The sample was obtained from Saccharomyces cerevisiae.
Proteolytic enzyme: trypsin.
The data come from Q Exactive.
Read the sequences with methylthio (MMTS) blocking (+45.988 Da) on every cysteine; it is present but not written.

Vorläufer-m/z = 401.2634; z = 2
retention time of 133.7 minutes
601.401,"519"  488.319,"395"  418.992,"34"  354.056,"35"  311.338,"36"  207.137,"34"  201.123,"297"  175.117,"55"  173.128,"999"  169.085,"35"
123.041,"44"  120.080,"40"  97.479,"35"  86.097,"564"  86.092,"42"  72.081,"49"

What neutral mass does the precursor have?
800.512 Da, which is the difference m/z − 1.00728 multiplied by 2.

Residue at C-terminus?
R (arginine).

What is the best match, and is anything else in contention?
- SLLSLLR (90%)

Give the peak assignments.
86.10  immonium L/I
173.13  a2
175.12  y1
201.12  b2
488.32  y4
601.40  y5